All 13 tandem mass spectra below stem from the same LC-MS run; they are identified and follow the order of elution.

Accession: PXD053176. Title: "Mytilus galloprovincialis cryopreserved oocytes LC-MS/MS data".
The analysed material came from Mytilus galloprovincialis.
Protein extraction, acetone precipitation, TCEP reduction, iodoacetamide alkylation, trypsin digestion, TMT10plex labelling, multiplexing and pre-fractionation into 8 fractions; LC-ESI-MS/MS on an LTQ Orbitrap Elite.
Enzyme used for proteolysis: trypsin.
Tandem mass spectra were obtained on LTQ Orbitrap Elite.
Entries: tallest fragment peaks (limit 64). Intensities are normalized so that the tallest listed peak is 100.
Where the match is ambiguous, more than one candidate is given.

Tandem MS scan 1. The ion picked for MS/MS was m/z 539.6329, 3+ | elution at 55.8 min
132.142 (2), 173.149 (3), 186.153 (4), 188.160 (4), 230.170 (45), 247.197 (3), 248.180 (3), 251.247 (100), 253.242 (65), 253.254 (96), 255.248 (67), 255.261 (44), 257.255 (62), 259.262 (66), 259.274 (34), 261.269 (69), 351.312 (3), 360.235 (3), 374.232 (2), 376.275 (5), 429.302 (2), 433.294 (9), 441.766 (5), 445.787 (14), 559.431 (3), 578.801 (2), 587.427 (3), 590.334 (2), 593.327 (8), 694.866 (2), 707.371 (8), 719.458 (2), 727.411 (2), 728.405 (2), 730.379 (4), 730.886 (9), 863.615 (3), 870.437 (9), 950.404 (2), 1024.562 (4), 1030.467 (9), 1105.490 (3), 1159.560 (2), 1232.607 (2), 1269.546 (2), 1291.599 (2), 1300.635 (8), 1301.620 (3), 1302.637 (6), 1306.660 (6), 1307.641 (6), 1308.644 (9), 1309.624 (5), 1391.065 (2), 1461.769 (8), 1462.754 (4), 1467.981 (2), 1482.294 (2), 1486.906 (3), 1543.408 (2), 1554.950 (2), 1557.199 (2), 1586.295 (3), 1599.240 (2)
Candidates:
1. [+229.1629]-K[+229.1629]C[+57.0215]YNC[+57.0215]GK[+229.1629]: 90%
Mods: a TMT 6/10/11-plex tag on the N-terminus, a TMT 6/10/11-plex tag on K1, carbamidomethylation on C2, carbamidomethylation on C5 and a TMT 6/10/11-plex tag on K7
Assignments:
230.170  whole tag
374.232  b2 2+
376.275  y1
433.294  y2
559.431  a1
587.427  b1
593.327  y3
707.371  y4
719.458  a2
870.437  y5
1024.562  b4
1030.467  y6

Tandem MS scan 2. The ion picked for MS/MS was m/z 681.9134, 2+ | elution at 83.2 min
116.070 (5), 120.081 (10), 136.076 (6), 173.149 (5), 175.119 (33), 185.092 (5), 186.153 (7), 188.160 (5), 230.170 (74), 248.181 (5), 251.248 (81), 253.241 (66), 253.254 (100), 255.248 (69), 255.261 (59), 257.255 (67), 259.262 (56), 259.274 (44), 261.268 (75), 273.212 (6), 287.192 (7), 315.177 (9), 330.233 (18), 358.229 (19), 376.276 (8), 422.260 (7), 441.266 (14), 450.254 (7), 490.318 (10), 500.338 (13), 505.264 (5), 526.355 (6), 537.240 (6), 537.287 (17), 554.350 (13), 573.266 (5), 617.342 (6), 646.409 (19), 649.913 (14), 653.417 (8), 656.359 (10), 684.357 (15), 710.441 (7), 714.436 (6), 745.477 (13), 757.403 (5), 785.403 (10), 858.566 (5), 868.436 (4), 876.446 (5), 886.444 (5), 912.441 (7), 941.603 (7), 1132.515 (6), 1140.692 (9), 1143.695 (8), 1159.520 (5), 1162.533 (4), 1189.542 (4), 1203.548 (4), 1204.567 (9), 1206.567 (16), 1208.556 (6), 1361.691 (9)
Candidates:
1. [+229.1629]-QM[+15.9949]IVGVNK[+229.1629]: 90%
Mods: a TMT 6/10/11-plex tag on the N-terminus, oxidation on M2 and a TMT 6/10/11-plex tag on K8
Assignments:
230.170  whole tag
330.233  a1
358.229  b1
376.276  y1
441.266  b2-CH4SO
490.318  y2
505.264  b2
554.350  b3-CH4SO
646.409  y4
649.913  precursor-CH4SO 2+
653.417  b4-CH4SO
710.441  b5-CH4SO
745.477  y5
858.566  y6
941.603  y7-CH4SO
Likely also present: [+229.1629]-GYSFTTTAER/2 at m/z 681.35, with y1 175.119, b2 450.254, b3 537.287, b4 684.357, b5 785.403, y8 912.441

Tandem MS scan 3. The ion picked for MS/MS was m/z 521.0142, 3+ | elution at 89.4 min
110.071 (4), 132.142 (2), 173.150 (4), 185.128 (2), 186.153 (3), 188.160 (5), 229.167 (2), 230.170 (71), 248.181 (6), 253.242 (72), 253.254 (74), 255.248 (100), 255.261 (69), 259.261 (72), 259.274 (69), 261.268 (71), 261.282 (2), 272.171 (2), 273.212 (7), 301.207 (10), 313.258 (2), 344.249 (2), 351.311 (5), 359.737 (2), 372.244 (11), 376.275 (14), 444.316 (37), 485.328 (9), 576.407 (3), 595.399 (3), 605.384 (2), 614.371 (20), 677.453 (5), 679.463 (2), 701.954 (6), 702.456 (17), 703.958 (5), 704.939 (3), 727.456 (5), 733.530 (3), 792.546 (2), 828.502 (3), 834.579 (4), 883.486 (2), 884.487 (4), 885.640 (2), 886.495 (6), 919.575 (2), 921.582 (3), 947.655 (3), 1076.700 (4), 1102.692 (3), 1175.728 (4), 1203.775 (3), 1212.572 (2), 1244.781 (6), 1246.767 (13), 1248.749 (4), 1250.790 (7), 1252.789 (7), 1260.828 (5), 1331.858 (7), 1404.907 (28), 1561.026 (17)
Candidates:
1. [+229.1629]-AALEITK[+229.1629]K[+229.1629]: 90%
Mods: a TMT 6/10/11-plex tag on the N-terminus, a TMT 6/10/11-plex tag on K7 and a TMT 6/10/11-plex tag on K8
From protein: Tim44-like domain-containing protein (MGAL_10B082188, A0A8B6BQ23)
Position in protein: 202-209
Assignments:
230.170  whole tag
273.212  a1
301.207  b1
344.249  a2
372.244  b2
376.275  y1
485.328  b3
595.399  y6 2+
614.371  b4
727.456  b5
733.530  y2
828.502  b6
834.579  y3
1076.700  y5
1260.828  y7
1561.026  precursor

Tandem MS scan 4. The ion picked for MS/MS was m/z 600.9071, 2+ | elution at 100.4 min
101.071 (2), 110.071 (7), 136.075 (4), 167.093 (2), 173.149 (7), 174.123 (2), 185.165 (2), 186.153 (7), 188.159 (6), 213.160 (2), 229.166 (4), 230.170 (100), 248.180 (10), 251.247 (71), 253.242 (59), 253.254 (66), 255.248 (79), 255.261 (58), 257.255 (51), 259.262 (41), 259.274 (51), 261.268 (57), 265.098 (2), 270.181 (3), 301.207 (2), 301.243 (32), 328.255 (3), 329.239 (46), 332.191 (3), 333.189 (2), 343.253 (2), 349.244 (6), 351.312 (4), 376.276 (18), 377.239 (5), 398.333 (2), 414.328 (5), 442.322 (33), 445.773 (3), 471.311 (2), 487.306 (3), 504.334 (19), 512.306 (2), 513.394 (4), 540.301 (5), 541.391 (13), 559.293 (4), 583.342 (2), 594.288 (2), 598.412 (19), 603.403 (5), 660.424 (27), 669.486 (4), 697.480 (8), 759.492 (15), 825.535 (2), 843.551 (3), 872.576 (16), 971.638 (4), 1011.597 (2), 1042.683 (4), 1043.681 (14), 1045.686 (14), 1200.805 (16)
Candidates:
1. [+229.1629]-VLVGVQK[+229.1629]: 99%
Mods: a TMT 6/10/11-plex tag on the N-terminus and a TMT 6/10/11-plex tag on K7
From protein: V-type proton ATPase subunit a (MGAL_10B027985, A0A8B6DAR5)
Position in protein: 283-289
Assignments:
101.071  imm Q
230.170  whole tag
270.181  internal LVG
301.243  a1
329.239  b1
376.276  y1
414.328  a2
442.322  b2
487.306  y2-NH3
504.334  y2
513.394  a3
541.391  b3
598.412  b4
603.403  y3
660.424  y4
669.486  a5
697.480  b5
759.492  y5
825.535  b6
872.576  y6
1200.805  precursor

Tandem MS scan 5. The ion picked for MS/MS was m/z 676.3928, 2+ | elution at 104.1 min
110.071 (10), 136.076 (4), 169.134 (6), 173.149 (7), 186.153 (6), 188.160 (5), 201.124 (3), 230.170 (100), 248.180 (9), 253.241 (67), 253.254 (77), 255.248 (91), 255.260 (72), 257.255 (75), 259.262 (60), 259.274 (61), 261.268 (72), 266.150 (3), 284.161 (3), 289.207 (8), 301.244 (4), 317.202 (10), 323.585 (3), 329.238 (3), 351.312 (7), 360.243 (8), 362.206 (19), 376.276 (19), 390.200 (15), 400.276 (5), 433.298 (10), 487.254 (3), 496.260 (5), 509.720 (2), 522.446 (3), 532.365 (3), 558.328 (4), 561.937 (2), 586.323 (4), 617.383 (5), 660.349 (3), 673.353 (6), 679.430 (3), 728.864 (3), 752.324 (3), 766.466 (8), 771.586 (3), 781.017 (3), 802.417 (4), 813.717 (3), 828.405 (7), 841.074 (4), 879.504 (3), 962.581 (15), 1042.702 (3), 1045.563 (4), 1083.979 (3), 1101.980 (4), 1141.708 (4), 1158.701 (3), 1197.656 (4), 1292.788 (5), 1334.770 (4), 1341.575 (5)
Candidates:
1. [+229.1629]-C[+57.0215]PVSFVGK[+229.1629]: 90%
Mods: a TMT 6/10/11-plex tag on the N-terminus, carbamidomethylation on C1 and a TMT 6/10/11-plex tag on K8
From protein: Phosphoribosylformylglycinamidine synthase (MGAL_10B067844, A0A8B6BJ82)
Position in protein: 570-577
Assignments:
230.170  whole tag
362.206  a1
376.276  y1
390.200  b1
433.298  y2
487.254  b2
532.365  y3
558.328  a3
586.323  b3
673.353  b4
679.430  y4
766.466  y5
802.417  b5-H2O
962.581  y7

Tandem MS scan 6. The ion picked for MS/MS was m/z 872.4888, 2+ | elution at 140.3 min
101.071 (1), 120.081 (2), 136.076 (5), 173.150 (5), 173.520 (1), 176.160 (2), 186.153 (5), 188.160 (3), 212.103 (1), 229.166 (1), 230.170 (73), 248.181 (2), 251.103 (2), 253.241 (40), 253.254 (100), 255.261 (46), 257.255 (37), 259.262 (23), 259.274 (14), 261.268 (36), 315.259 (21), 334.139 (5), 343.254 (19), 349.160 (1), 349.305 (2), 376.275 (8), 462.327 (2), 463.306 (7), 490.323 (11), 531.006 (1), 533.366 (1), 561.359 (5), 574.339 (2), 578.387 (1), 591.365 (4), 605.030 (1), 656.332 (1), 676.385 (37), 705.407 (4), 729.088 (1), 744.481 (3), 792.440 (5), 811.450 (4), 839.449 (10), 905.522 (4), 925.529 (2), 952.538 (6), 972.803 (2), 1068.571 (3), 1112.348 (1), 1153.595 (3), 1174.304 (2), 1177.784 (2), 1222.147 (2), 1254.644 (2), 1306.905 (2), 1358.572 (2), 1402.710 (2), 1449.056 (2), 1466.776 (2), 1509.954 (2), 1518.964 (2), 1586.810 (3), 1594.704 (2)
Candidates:
1. [+229.1629]-LFADYLSNQSK[+229.1629]: 99%
Mods: a TMT 6/10/11-plex tag on the N-terminus and a TMT 6/10/11-plex tag on K11
From protein: Coatomer subunit epsilon (MGAL_10B038110, A0A8B6C541)
Position in protein: 76-86
Assignments:
101.071  imm Q
120.081  imm F
136.076  imm Y
230.170  whole tag
315.259  a1
334.139  internal FAD
343.254  b1
376.275  y1
462.327  a2
463.306  y2
490.323  b2
533.366  a3
561.359  b3
574.339  y3-NH3
591.365  y3
676.385  b4
705.407  y4
792.440  y5
811.450  a5
839.449  b5
905.522  y6
952.538  b6
1254.644  y9

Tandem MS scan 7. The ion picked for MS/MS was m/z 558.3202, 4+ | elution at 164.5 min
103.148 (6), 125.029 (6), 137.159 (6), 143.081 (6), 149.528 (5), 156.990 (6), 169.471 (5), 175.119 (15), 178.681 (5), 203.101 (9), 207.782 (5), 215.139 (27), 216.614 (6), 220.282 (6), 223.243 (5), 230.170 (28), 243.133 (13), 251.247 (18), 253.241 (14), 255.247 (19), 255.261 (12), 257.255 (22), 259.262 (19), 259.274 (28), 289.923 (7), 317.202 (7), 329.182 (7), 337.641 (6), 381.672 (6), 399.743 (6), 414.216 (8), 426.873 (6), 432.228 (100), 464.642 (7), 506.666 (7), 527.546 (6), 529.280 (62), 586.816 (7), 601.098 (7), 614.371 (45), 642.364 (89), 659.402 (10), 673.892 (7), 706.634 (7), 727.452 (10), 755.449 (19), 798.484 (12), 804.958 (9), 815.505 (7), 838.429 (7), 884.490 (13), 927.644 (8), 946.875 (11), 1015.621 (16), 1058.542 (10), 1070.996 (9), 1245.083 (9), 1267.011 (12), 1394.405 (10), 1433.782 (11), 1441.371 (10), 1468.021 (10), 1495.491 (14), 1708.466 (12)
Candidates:
1. [+229.1629]-SDPLLEISMISPWK[+229.1629]R: 99%
Mods: a TMT 6/10/11-plex tag on the N-terminus and a TMT 6/10/11-plex tag on K14
Assignments:
175.119  y1
230.170  whole tag
317.202  b1
399.743  y4-NH3 2+
414.216  b2-H2O
432.228  b2
529.280  b3
614.371  a4
642.364  b4
673.892  y9 2+
727.452  a5
755.449  b5
798.484  y4-NH3
815.505  y4
884.490  b6
1015.621  y6

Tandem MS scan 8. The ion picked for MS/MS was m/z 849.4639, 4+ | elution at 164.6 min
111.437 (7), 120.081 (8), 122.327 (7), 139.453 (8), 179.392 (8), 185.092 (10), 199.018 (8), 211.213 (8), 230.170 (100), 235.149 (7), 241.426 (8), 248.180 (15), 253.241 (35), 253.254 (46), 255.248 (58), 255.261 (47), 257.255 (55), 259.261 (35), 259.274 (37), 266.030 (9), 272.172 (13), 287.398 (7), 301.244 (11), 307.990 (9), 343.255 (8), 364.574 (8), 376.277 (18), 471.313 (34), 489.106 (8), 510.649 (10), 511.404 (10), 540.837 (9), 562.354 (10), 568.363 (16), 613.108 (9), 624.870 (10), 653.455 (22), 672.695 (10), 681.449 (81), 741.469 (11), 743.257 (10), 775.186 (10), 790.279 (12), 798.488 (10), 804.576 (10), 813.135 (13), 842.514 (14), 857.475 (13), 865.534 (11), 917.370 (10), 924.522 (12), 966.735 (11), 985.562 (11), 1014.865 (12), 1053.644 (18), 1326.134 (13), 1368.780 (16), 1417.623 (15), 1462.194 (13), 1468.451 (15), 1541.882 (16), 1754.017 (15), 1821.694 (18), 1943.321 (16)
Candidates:
1. [+229.1629]-LGAPIPSQQTEVSMLGYPDK[+229.1629]FDWK[+229.1629]: 90%
Mods: a TMT 6/10/11-plex tag on the N-terminus, a TMT 6/10/11-plex tag on K20 and a TMT 6/10/11-plex tag on K24
From protein: alpha-L-fucosidase (MGAL_10B090595, A0A8B6FU21)
Position in protein: 292-315
Assignments:
120.081  imm F
230.170  whole tag
343.255  b1
376.277  y1
471.313  b3
562.354  y2
568.363  b4
653.455  a5
681.449  b5
865.534  b7

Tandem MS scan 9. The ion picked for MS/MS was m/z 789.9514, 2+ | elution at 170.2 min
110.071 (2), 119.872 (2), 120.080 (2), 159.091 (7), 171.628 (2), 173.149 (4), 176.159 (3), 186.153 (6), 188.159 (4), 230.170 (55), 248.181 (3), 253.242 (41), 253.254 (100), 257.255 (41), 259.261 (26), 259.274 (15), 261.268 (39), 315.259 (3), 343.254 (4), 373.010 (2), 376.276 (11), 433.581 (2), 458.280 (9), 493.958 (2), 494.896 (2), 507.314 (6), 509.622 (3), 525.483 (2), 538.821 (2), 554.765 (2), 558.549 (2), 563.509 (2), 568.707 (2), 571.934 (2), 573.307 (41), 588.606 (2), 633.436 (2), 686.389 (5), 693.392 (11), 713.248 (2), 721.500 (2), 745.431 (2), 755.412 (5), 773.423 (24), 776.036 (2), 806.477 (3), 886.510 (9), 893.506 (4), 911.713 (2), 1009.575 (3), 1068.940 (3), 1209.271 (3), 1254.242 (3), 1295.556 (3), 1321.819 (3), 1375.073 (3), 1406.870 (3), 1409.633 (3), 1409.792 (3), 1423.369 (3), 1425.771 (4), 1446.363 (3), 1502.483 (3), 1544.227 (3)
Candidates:
1. [+229.1629]-LDDISIWMK[+229.1629]: 99%
Mods: a TMT 6/10/11-plex tag on the N-terminus and a TMT 6/10/11-plex tag on K9
From protein: Multifunctional protein CAD (MGAL_10B027327, A0A8B6FPV1)
Position in protein: 813-821
Assignments:
159.091  imm W
230.170  whole tag
315.259  a1
343.254  b1
376.276  y1
458.280  b2
507.314  y2
573.307  b3
686.389  b4
693.392  y3
745.431  a5
755.412  b5-H2O
773.423  b5
806.477  y4
886.510  b6
893.506  y5

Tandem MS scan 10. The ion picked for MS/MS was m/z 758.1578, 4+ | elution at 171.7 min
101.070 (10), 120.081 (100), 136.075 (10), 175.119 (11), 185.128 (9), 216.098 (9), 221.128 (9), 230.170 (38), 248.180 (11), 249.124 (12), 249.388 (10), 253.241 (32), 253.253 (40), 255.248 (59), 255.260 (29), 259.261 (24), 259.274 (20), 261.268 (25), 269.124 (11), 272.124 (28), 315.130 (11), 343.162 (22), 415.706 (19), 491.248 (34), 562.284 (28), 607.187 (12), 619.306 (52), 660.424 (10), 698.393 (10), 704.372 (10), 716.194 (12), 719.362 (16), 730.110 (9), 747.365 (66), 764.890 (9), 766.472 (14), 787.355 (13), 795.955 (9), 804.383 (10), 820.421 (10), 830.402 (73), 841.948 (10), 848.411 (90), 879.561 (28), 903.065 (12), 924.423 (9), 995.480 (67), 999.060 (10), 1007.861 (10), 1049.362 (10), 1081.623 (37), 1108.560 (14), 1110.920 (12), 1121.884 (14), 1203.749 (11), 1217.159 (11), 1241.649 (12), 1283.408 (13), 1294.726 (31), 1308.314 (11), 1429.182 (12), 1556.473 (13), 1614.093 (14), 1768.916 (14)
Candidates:
1. [+229.1629]-TC[+57.0215]AGQTFLAGVDALTNVSDLAYK[+229.1629]R: 99%
Mods: a TMT 6/10/11-plex tag on the N-terminus, carbamidomethylation on C2 and a TMT 6/10/11-plex tag on K23
From protein: Uncharacterized protein (MGAL_10B086024, A0A8B6DCX7)
Position in protein: 108-131
Assignments:
101.070  imm Q
120.081  imm F
136.075  imm Y
175.119  y1
185.128  internal LA
216.098  internal TN
221.128  internal TF-CO
230.170  whole tag
249.124  internal TF
272.124  internal GVD
343.162  internal AGVD
491.248  b2
562.284  b3
619.306  b4
698.393  y10 2+
747.365  b5
766.472  y4
820.421  a6
830.402  b6-H2O
848.411  b6
879.561  y5
995.480  b7
1081.623  y7
1108.560  b8
1294.726  y9

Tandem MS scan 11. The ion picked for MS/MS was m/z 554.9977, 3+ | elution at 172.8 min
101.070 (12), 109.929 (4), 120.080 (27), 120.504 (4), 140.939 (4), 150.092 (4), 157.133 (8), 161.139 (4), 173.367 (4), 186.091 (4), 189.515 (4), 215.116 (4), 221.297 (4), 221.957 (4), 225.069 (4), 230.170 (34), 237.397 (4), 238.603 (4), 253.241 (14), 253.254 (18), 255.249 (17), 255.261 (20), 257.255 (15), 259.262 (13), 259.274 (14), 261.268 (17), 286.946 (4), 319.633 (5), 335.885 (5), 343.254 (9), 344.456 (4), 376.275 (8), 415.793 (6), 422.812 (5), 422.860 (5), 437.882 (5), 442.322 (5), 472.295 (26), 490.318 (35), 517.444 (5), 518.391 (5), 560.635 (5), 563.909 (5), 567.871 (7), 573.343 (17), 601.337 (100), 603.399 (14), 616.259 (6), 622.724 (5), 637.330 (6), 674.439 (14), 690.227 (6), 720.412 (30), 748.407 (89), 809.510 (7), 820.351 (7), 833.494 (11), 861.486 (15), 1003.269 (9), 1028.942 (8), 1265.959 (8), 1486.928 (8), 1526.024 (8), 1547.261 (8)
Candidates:
1. [+229.1629]-LEEFIQALNK[+229.1629]: 99%
Mods: a TMT 6/10/11-plex tag on the N-terminus and a TMT 6/10/11-plex tag on K10
From protein: Optic atrophy protein 1 (MGAL_10B091414, A0A8B6EEU1)
Position in protein: 253-262
Assignments:
101.070  imm Q
120.080  imm F
230.170  whole tag
343.254  b1
376.275  y1
472.295  b2
490.318  y2
573.343  a3
601.337  b3
603.399  y3
674.439  y4
720.412  a4
748.407  b4
833.494  a5
861.486  b5

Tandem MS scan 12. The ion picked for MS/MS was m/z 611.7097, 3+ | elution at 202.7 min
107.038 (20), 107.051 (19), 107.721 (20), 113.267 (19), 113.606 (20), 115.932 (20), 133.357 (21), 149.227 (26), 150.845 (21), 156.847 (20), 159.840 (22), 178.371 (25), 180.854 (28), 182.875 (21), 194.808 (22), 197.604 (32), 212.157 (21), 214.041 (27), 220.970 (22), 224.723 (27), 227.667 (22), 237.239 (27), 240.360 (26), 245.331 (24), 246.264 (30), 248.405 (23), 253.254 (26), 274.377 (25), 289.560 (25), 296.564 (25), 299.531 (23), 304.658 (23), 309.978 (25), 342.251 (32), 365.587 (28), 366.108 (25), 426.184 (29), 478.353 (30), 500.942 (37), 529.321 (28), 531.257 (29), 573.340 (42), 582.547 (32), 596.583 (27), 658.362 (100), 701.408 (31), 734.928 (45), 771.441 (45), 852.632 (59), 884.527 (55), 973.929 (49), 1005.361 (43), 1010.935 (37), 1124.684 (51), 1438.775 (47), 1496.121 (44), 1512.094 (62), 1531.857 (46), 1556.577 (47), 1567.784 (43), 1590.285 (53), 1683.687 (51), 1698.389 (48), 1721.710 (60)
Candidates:
1. [+229.1629]-ALDEILPYLLSK[+229.1629]: 90%
Mods: a TMT 6/10/11-plex tag on the N-terminus and a TMT 6/10/11-plex tag on K12
From protein: Stalled ribosome sensor GCN1-like HEAT repeats region domain-containing protein (MGAL_10B057936, A0A8B6CHQ8)
Position in protein: 419-430
Assignments:
529.321  b3
658.362  b4
701.408  y10-H2O 2+
771.441  b5
884.527  b6

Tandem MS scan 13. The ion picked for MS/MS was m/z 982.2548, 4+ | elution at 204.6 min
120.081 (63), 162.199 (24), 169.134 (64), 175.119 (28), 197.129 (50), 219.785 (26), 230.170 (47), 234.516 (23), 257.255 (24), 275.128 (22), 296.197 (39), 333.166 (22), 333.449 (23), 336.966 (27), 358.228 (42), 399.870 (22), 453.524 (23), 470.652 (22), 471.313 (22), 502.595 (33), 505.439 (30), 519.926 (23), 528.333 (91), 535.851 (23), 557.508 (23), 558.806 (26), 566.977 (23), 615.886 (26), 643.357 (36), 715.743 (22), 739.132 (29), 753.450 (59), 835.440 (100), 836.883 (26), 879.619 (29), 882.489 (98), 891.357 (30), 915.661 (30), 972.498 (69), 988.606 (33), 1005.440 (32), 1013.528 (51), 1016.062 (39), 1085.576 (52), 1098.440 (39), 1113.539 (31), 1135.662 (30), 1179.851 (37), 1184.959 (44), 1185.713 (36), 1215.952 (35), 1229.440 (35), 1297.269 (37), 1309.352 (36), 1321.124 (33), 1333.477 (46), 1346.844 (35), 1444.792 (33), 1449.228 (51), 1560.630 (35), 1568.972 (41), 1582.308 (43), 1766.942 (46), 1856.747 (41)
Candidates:
1. [+229.1629]-QLGPQEMFPVVLGDMDASGNLNANIIHAFSQNIR: 90%
Mods: a TMT 6/10/11-plex tag on the N-terminus
From protein: Mitochondrial import receptor subunit TOM40 (MGAL_10B074369, A0A8B6EVJ7)
Position in protein: 112-145
Assignments:
120.081  imm F
175.119  y1
230.170  whole tag
296.197  internal PVV
358.228  b1
471.313  b2
528.333  b3
753.450  b5
835.440  y7
882.489  b6
972.498  y8
1013.528  b7
1085.576  y9